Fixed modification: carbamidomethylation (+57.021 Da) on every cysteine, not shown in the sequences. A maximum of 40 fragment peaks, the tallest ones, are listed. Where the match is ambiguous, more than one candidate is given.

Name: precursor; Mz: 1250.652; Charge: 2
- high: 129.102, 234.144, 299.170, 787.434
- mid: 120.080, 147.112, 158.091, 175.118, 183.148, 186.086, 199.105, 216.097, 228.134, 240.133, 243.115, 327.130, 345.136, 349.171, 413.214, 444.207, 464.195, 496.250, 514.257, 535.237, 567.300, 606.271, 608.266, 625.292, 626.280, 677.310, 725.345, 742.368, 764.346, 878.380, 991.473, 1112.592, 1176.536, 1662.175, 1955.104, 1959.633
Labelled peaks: y1 147.11, y2 234.14, y3 349.17, y4 464.20, y5 535.24, y6 606.27, y7 677.31, y8 764.35, y9 878.38, y10 991.47, y12 1176.54, b2 186.09, b3 299.17, b4 413.21, b5 514.26, b7 742.37, b10 1112.59, y1-H2O 129.10, b5-H2O 496.25, b6-H2O 625.29, b6-NH3 626.28, b7-NH3 725.35, a2 158.09, internal-NT 216.10, internal-LN 228.13, internal-NTEV 444.21
Peptide: NALNTEVIKEIVNALNSAAADDSK - 99%
Modifications: none
Molecular formula: C105H178N30O40
Calculated monoisotopic mass: 2499.2817 Da
Matched intensity: 70%
Backbone bonds with an ion: 17 of 23
Neutral mass: 2499.289 Da
Order not fixed by the main ion series: N1-A2, E6-V7, I8-E10, I11-V12, N13-A14

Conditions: Fragmentation mode: HCD. These are synthetic peptides, not a digest.